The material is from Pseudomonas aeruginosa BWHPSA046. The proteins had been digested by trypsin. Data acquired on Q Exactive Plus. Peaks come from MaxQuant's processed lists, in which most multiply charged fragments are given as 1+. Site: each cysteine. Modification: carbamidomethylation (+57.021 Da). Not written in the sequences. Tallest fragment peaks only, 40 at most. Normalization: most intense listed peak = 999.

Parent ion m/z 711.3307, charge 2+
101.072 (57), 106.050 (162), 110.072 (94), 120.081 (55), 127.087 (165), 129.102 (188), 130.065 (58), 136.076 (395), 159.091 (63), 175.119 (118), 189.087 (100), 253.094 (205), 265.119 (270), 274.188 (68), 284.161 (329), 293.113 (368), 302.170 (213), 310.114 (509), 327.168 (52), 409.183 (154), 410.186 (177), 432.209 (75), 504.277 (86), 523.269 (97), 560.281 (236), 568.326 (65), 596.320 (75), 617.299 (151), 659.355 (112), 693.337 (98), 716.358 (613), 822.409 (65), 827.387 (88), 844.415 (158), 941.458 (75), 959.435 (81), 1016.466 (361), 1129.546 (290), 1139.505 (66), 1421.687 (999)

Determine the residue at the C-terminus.
Arginine, written R.

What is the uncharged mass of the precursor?
1420.647 Da, from (m/z − 1.00728) × 2.

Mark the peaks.
- 175.119: y1
- 274.188: y2
- 504.277: y4
- 716.358: y6
- 844.415: y7
- 959.435: y8
- 1016.466: y9
- 1129.546: y10
- 293.113: b2
- 827.387: y7-NH3
- 265.119: a2
- 101.072: Imm-Q
- 136.076: Imm-Y

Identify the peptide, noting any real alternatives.
YELGDQPDTEVR, probability 99%

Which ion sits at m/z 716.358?
Ion y6 is the peak at m/z 716.358: the last 6 residues (PDTEVR), charge 1+.